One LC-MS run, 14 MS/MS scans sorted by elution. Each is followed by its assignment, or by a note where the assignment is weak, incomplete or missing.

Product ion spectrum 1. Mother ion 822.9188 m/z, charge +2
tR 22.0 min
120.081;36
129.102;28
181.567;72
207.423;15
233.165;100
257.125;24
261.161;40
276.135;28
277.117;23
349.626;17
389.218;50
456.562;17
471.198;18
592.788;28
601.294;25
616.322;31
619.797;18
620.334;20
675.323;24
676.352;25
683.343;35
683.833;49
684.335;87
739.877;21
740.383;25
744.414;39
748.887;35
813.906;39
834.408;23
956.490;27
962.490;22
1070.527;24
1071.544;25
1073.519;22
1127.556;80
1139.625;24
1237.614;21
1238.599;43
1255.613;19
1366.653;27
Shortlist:
1. FIQQGGGPDKKGHQF with an M+1 precursor, 99%
Modifications: none
Formula: C74H110N22O21
Calculated monoisotopic mass: 1642.8216 Da
Bonds covered: 9 of 14
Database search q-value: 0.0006
Organism: Homo sapiens
Order taken from the database: P8-D9, K11-Q14
Peak assignments:
m/z 120.081: imm(F)
m/z 233.165: a2
m/z 257.125: internal-QQ
m/z 261.161: b2
m/z 276.135: y2-H2O
m/z 277.117: y2-NH3
m/z 389.218: b3
m/z 471.198: y4-NH3
m/z 616.322: y5
m/z 619.797: y12-NH3(2+)
m/z 683.343: y13-H2O(2+)
m/z 683.833: y13-NH3(2+)
m/z 684.335: y13-NH3(2+) iso1
m/z 739.877: b14(2+)
m/z 740.383: b14(2+) iso1
m/z 744.414: y6
m/z 748.887: y14(2+)
m/z 813.906: precursor-NH3(2+)
m/z 956.490: y8
m/z 1070.527: y10
m/z 1127.556: y11
m/z 1237.614: y12-H2O
m/z 1238.599: y12-NH3
m/z 1255.613: y12
m/z 1366.653: y13-NH3

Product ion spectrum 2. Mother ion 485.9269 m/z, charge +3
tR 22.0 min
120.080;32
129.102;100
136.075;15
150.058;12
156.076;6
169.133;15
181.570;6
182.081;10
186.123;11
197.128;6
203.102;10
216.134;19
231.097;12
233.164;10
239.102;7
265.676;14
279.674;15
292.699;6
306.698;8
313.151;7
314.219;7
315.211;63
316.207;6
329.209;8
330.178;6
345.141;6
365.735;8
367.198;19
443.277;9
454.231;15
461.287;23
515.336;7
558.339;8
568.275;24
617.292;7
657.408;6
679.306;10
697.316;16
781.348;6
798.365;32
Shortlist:
1. GKKFPVTENSKGY with an M+1 precursor, 99%
Modifications: none
Formula: C66H103N17O20
Calculated monoisotopic mass: 1453.7565 Da
Bonds covered: 11 of 12
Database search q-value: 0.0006
Organism: Homo sapiens
Order taken from the database: G1-K2
Peak assignments:
m/z 120.080: imm(F)
m/z 136.075: imm(Y)
m/z 169.133: internal-PV-CO
m/z 182.081: y1
m/z 186.123: b2
m/z 197.128: internal-PV
m/z 203.102: internal-TE-CO
m/z 216.134: internal-SK
m/z 231.097: internal-TE
m/z 239.102: y2
m/z 279.674: b5(2+)
m/z 314.219: b3
m/z 329.209: b6(2+)
m/z 330.178: internal-NSK
m/z 345.141: internal-TEN
m/z 367.198: y3
m/z 443.277: b4-H2O
m/z 454.231: y4
m/z 461.287: b4
m/z 558.339: b5
m/z 568.275: y5
m/z 657.408: b6
m/z 679.306: y6-H2O
m/z 697.316: y6
m/z 798.365: y7

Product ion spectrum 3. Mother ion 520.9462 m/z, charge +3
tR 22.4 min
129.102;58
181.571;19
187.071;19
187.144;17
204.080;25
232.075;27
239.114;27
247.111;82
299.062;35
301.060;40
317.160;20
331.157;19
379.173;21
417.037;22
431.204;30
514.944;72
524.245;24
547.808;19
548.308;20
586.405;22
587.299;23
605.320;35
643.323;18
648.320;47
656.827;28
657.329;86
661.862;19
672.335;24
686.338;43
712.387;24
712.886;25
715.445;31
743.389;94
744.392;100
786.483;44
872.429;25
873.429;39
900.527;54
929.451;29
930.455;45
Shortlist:
1. HTIN[Deamidated]GHNAEVRKAL, 98%
Modifications: deamidation on N4
Formula: C66H109N23O21
Calculated monoisotopic mass: 1559.8168 Da
Bonds covered: 9 of 13
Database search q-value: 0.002
Organism: Homo sapiens
Order taken from the database: V10-L14
Peak assignments:
m/z 239.114: b2
m/z 331.157: b6(2+)
m/z 379.173: b7-H2O(2+)
m/z 514.944: precursor-H2O(3+)
m/z 524.245: b5
m/z 547.808: y10(2+)
m/z 548.308: y10(2+) iso1
m/z 586.405: y5
m/z 605.320: y11(2+)
m/z 661.862: y12(2+)
m/z 712.387: y13(2+)
m/z 712.886: y13(2+) iso1
m/z 715.445: y6
m/z 786.483: y7
m/z 900.527: y8

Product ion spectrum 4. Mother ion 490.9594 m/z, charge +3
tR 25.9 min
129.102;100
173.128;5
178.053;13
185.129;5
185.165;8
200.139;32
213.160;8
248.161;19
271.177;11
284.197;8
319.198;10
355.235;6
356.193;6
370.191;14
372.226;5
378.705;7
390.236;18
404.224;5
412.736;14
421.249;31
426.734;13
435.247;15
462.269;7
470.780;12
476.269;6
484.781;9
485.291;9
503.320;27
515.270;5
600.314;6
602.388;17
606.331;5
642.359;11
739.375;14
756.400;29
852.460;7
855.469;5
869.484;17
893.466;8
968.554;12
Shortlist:
1. KAAKDGANIVIAAKT, 99%
Modifications: none
Formula: C64H115N19O20
Calculated monoisotopic mass: 1469.8566 Da
Bonds covered: 9 of 14
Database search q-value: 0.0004
Organism: Homo sapiens
Order taken from the database: K1-A2, K4-A7, K14-T15
Peak assignments:
m/z 185.129: internal-IA
m/z 185.165: internal-IV-CO
m/z 200.139: b2
m/z 213.160: internal-IV
m/z 248.161: y2
m/z 271.177: b3
m/z 284.197: internal-VIA
m/z 319.198: y3
m/z 355.235: internal-VIAA
m/z 356.193: internal-GANI
m/z 370.191: b8-NH3(2+)
m/z 372.226: y4-H2O
m/z 378.705: b8(2+)
m/z 390.236: y4
m/z 426.734: b9-NH3(2+)
m/z 435.247: b9(2+)
m/z 470.780: y10-NH3(2+)
m/z 476.269: b10-NH3(2+)
m/z 484.781: b10(2+)
m/z 503.320: y5
m/z 602.388: y6
m/z 642.359: b7
m/z 739.375: b8-NH3
m/z 756.400: b8
m/z 852.460: b9-NH3
m/z 869.484: b9
m/z 968.554: b10

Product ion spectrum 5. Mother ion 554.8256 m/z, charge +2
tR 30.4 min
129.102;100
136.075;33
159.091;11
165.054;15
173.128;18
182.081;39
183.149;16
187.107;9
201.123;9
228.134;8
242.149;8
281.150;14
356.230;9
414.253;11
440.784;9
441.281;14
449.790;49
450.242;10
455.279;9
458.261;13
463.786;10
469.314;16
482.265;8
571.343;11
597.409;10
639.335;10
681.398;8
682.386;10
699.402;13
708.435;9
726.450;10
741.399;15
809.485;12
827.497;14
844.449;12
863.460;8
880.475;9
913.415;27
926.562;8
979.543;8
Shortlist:
1. KVQLKETVY with an M+1 precursor, 99%
Modifications: none
Formula: C51H86N12O15
Calculated monoisotopic mass: 1106.6336 Da
Bonds covered: 8 of 8
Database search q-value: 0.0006
Organism: Homo sapiens
Order taken from the database: none
Peak assignments:
m/z 136.075: imm(Y)
m/z 182.081: y1
m/z 281.150: y2
m/z 356.230: b3
m/z 414.253: b7(2+)
m/z 455.279: b8-NH3(2+)
m/z 458.261: internal-KETV
m/z 463.786: b8(2+)
m/z 469.314: b4
m/z 597.409: b5
m/z 639.335: y5
m/z 708.435: b6-H2O
m/z 726.450: b6
m/z 809.485: b7-H2O
m/z 827.497: b7
m/z 880.475: y7
m/z 926.562: b8
m/z 979.543: y8

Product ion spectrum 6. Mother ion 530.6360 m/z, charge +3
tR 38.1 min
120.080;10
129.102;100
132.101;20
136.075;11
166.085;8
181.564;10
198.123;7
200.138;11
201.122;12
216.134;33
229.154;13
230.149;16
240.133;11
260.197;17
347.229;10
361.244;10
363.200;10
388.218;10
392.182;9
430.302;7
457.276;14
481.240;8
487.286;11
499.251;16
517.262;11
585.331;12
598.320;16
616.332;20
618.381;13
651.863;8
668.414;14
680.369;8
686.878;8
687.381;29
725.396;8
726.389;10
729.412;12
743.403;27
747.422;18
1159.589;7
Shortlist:
1. AKGTVQTGVETSKAVL with an M+1 precursor, 98%
Modifications: none
Formula: C68H121N19O24
Calculated monoisotopic mass: 1587.8832 Da
Bonds covered: 8 of 15
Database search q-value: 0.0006
Organism: Homo sapiens
Order taken from the database: A1-K2, G3-V5, T7-G8, T11-S12, K13-V15
Peak assignments:
m/z 120.080: b3-H2O(2+)
m/z 132.101: y1
m/z 200.138: b2
m/z 240.133: b3-NH3
m/z 363.200: b8-H2O(2+)
m/z 388.218: internal-TSKA
m/z 430.302: y4
m/z 457.276: b5
m/z 585.331: b6
m/z 618.381: y6
m/z 725.396: b8-H2O
m/z 743.403: b8
m/z 747.422: y7
m/z 1159.589: b12

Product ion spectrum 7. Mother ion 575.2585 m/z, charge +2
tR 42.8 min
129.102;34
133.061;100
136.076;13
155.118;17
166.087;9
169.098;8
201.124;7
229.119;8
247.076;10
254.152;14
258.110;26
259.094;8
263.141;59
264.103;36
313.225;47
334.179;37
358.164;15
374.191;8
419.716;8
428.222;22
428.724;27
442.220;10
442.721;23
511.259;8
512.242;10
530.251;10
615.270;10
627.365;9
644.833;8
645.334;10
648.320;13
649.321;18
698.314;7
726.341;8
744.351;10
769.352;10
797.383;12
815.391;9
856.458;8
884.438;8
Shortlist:
1. ATVEEVDAAMN, 99%
Modifications: none
Formula: C46H76N12O20S
Calculated monoisotopic mass: 1148.5020 Da
Bonds covered: 5 of 10
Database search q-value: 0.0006
Order taken from the database: A1-E5, V6-D7
Peak assignments:
m/z 133.061: y1
m/z 247.076: y2-NH3
m/z 254.152: b3-H2O
m/z 258.110: internal-DAA
m/z 264.103: y2
m/z 358.164: internal-VEE
m/z 512.242: b5-H2O
m/z 530.251: b5
m/z 726.341: b7-H2O
m/z 744.351: b7
m/z 797.383: b8-H2O
m/z 815.391: b8

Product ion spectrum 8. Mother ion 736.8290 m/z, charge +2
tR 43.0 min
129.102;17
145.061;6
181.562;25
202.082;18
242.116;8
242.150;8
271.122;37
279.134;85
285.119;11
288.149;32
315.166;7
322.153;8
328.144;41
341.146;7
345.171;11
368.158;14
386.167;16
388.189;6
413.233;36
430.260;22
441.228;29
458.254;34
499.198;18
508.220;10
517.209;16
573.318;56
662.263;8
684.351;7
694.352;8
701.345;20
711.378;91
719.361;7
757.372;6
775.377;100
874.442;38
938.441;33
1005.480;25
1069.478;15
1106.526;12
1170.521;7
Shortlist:
1. SGGTTMYPGIADRM[Oxidation], 95%
2. SGGTTMYP[Oxidation]GIADRM, 5%
The doubt is over which residue is modified.
Modifications: oxidation on M14
Formula: C60H97N17O22S2
Calculated monoisotopic mass: 1471.6436 Da
Bonds covered: 8 of 13
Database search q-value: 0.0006
Order taken from the database: S1-G2, P8-I10, A11-D12, R13-M14
Peak assignments (top candidate):
m/z 145.061: b2
m/z 202.082: b3
m/z 242.150: internal-GIA
m/z 285.119: b4-H2O
m/z 322.153: y2
m/z 386.167: b5-H2O
m/z 388.189: y7(2+)
m/z 508.220: y4
m/z 517.209: b6-H2O
m/z 711.378: y7-CH4SO
m/z 757.372: y7-H2O
m/z 775.377: y7
m/z 874.442: y8-CH4SO
m/z 938.441: y8
m/z 1005.480: y9-CH4SO
m/z 1069.478: y9
m/z 1106.526: y10-CH4SO
m/z 1170.521: y10

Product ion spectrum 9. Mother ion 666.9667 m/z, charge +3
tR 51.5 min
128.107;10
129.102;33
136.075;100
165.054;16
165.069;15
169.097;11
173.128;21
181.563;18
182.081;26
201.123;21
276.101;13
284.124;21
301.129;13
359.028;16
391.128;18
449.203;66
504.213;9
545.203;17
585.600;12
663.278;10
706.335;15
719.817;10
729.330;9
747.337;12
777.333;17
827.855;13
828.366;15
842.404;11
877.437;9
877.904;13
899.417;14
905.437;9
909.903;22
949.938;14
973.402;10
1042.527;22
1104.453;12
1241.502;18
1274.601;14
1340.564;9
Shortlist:
1. M[Oxidation]QDLKDVTNNVHYENY, 90%
Modifications: oxidation on M1
Formula: C85H127N23O31S
Calculated monoisotopic mass: 1997.8789 Da
Bonds covered: 7 of 15
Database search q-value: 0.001
Organism: Homo sapiens
Order taken from the database: M1-Q2, K5-D6, V7-V11, Y13-N15
Peak assignments:
m/z 136.075: imm(Y)
m/z 182.081: y1
m/z 276.101: b2
m/z 391.128: b3
m/z 504.213: b4
m/z 706.335: b12(2+)
m/z 729.330: b6-H2O
m/z 747.337: b6
m/z 1274.601: b11

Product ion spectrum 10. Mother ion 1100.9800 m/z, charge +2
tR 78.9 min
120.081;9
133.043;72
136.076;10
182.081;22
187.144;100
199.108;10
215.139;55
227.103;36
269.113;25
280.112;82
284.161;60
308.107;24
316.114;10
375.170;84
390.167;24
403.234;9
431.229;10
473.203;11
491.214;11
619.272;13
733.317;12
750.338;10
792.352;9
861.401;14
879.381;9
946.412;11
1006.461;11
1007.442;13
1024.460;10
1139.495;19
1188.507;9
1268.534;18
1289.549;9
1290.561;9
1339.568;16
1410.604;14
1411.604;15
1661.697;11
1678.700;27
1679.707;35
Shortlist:
1. TIC[Carbamidomethyl]FPEYTGANKYDEAASY with an M+1 precursor, 90%
Modifications: carbamidomethylation on C3
Formula: C98H138N22O34S
Calculated monoisotopic mass: 2198.9467 Da
Bonds covered: 8 of 18
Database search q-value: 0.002
Organism: Homo sapiens
Order taken from the database: T1-I2, P5-Y7, G9-N11, K12-A17
Peak assignments:
m/z 120.081: imm(F)
m/z 133.043: imm(C(cam))
m/z 136.076: imm(Y)
m/z 182.081: y1
m/z 187.144: a2
m/z 215.139: b2
m/z 269.113: y2
m/z 316.114: internal-DEA
m/z 375.170: b3
m/z 390.167: internal-PEY
m/z 491.214: internal-PEYT
m/z 619.272: internal-PEYTGA
m/z 946.412: y8
m/z 1188.507: y11
m/z 1289.549: y12
m/z 1290.561: y12 iso1
m/z 1661.697: y15-NH3
m/z 1678.700: y15
m/z 1679.707: y15 iso1

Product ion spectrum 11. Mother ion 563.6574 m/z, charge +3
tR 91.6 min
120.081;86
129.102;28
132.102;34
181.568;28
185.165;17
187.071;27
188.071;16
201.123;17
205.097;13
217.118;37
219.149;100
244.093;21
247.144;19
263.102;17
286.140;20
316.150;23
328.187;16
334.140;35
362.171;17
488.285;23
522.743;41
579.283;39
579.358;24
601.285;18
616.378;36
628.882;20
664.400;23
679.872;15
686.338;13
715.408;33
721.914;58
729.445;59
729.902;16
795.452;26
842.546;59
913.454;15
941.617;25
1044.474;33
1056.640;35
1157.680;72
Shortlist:
1. VFDAVTDVIIKNNLK, 99%
Modifications: none
Formula: C77H129N19O23
Calculated monoisotopic mass: 1687.9509 Da
Bonds covered: 10 of 14
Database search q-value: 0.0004
Order taken from the database: N12-K15
Peak assignments:
m/z 120.081: imm(F)
m/z 129.102: y1-H2O
m/z 187.071: internal-DA
m/z 201.123: internal-VT
m/z 219.149: a2
m/z 247.144: b2
m/z 263.102: internal-FD
m/z 286.140: internal-DAV
m/z 316.150: internal-VTD
m/z 328.187: internal-DVI
m/z 334.140: internal-FDA
m/z 362.171: b3
m/z 488.285: y4
m/z 616.378: y5
m/z 628.882: y11(2+)
m/z 664.400: y12(2+)
m/z 721.914: y13(2+)
m/z 795.452: y14(2+)
m/z 842.546: y7
m/z 941.617: y8
m/z 1056.640: y9
m/z 1157.680: y10

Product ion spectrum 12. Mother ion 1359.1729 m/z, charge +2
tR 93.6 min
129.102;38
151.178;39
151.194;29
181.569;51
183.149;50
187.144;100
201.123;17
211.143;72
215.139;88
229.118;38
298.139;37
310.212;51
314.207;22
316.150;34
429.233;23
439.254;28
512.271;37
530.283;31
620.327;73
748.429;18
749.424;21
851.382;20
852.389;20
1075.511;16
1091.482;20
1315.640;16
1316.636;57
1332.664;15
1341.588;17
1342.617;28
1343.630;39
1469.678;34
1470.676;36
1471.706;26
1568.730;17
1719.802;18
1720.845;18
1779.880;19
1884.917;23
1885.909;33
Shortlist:
1. TIVDTVGFGDQINKDDSYKPIVEY with an M+1 precursor, 75%
2. TIVDTVGFGDQIN[Deamidated]KDDSYKPIVEY, 15%
Deamidation and a 13C precursor both add about 1 Da.
Organism: Homo sapiens
Peak assignments (top candidate):
m/z 187.144: a2
m/z 215.139: b2
m/z 298.139: internal-VDT-H2O
m/z 310.212: internal-PIV
m/z 314.207: b3
m/z 316.150: internal-VDT
m/z 429.233: b4
m/z 439.254: internal-PIVE
m/z 512.271: b5-H2O
m/z 530.283: b5
m/z 620.327: y5
m/z 748.429: y6

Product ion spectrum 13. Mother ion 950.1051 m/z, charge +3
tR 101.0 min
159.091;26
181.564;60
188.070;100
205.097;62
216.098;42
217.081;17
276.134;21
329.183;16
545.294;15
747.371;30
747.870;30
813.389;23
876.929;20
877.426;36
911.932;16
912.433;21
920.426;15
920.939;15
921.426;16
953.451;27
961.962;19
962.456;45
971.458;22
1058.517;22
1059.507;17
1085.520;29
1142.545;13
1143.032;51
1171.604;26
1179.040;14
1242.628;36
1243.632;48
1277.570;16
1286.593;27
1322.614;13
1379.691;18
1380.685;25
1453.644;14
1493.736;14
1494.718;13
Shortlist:
1. SQILSDREEIAHNMQSTLDDATDAW with an M+2 precursor, 60%
2. SQILSDREEIAHN[Deamidated]MQSTLDDATDAW with an M+1 precursor, 30%
Deamidation and a 13C precursor both add about 1 Da.
Organism: Homo sapiens
Peak assignments (top candidate):
m/z 159.091: imm(W)
m/z 205.097: y1
m/z 216.098: b2
m/z 217.081: internal-TD
m/z 276.134: y2
m/z 329.183: b3
m/z 747.371: b13(2+)
m/z 747.870: b13(2+) iso1
m/z 876.929: b15(2+)
m/z 877.426: b15(2+) iso1
m/z 911.932: b16-NH3(2+)
m/z 912.433: b8-NH3
m/z 920.426: b16(2+)
m/z 961.962: b17-H2O(2+)
m/z 962.456: b17-NH3(2+)
m/z 1058.517: b9
m/z 1142.545: b20(2+)
m/z 1171.604: b10
m/z 1242.628: b11
m/z 1243.632: b11 iso1
m/z 1277.570: b23-NH3(2+)
m/z 1379.691: b12
m/z 1380.685: b12 iso1
m/z 1493.736: b13

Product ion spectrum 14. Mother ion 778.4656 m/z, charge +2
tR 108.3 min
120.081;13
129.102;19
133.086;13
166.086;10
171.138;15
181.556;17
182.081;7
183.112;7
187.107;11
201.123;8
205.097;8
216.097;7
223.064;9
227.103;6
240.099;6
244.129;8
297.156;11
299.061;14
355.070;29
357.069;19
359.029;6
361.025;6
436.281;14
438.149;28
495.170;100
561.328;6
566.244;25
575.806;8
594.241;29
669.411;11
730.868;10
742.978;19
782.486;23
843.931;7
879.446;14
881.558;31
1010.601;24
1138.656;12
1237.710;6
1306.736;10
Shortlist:
1. ALGRLASIVEQVSVL with an M+1 precursor, 90%
Modifications: none
Formula: C69H123N19O21
Calculated monoisotopic mass: 1553.9141 Da
Bonds covered: 6 of 14
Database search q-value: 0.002
Organism: Homo sapiens
Order taken from the database: A1-S7, S13-L15
Peak assignments:
m/z 561.328: b11-NH3(2+)
m/z 669.411: b7
m/z 782.486: b8
m/z 881.558: b9
m/z 1010.601: b10
m/z 1138.656: b11
m/z 1237.710: b12
m/z 1306.736: b13-H2O

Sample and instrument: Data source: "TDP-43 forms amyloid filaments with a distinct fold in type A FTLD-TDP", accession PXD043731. The biological source of the sample is Homo sapiens. Proteolysis was carried out with chymotrypsin. Spectra were acquired by HCD fragmentation; the instrument was Orbitrap Eclipse.